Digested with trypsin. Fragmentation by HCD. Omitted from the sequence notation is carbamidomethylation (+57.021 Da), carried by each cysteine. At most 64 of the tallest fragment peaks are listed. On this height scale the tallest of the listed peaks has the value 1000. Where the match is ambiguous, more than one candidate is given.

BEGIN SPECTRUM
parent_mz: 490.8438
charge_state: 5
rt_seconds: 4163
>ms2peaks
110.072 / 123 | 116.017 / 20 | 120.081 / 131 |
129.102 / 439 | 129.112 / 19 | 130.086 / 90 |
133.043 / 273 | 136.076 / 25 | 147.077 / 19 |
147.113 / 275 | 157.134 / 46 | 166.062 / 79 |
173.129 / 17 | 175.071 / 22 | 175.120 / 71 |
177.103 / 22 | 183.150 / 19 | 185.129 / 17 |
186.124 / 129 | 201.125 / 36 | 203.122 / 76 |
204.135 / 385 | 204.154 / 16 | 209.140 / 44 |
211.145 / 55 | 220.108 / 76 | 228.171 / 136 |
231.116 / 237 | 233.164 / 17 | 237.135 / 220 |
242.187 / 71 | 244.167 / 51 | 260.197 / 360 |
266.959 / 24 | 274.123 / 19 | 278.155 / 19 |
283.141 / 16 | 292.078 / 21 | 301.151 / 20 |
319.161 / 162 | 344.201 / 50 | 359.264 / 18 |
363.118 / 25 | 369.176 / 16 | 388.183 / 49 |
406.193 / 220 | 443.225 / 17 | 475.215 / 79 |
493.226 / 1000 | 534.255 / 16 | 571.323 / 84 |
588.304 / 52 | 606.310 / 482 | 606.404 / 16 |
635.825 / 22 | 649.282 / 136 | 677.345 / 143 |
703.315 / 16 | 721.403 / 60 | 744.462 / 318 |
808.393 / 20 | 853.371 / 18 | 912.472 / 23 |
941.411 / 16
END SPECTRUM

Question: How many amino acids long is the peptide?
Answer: 24 residues in total.

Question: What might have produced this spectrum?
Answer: KGAEGKPPGHSSHVLCMAISSDGK 0.99

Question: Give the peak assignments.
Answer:
147.113 → y1
204.135 → y2
319.161 → y3
406.193 → y4
493.226 → y5
606.310 → y6
677.345 → y7
808.393 → y8
186.124 → b2
443.225 → b5
571.323 → b6
635.825 → b13(2+)
129.102 → y1-H2O
130.086 → y1-NH3
301.151 → y3-H2O
388.183 → y4-H2O
475.215 → y5-H2O
588.304 → y6-H2O
120.081 → b3-H2O(2+)
369.176 → b4-NH3
147.077 → SS-CO internal
157.134 → AI-CO internal
173.129 → IS-CO internal
175.071 → SS internal
185.129 → AI internal
201.125 → IS internal
209.140 → HV-CO internal
237.135 → HV internal
274.123 → LC internal
292.078 → CM internal
363.118 → CMA internal
110.072 → immonium H
133.043 → immonium C(cam)

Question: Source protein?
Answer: U3 small nucleolar RNA-interacting protein 2 (RRP9, O43818), residues 189 to 212.